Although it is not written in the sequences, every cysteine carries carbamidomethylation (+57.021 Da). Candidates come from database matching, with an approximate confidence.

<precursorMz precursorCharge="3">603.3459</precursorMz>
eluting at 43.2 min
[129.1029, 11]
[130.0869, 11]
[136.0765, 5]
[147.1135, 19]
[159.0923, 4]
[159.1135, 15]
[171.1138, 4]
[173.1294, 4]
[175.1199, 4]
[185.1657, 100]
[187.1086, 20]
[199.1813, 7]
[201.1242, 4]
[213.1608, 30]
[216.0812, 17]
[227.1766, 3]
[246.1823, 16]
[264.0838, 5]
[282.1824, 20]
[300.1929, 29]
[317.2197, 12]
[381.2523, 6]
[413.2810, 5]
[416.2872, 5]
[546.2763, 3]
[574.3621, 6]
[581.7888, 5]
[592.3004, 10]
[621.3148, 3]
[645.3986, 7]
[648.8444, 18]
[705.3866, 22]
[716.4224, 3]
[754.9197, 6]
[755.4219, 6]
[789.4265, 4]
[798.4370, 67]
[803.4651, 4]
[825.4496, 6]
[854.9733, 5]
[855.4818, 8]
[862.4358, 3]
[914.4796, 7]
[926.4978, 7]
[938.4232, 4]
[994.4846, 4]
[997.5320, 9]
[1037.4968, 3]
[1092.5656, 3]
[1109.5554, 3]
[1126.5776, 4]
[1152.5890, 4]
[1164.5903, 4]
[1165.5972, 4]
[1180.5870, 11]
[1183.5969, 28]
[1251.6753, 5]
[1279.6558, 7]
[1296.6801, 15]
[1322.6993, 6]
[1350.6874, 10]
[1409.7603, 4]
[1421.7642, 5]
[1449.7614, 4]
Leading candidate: no reliable match
Neutral mass: 1807.016 Da

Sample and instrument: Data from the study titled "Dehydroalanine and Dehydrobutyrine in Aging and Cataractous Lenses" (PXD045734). The sample was taken from Homo sapiens. Sample details: material: lens fiber cells; extract: urea-insoluble fraction. The digesting enzyme was trypsin. The mass spectrometer used was Q Exactive, with HCD as the fragmentation method.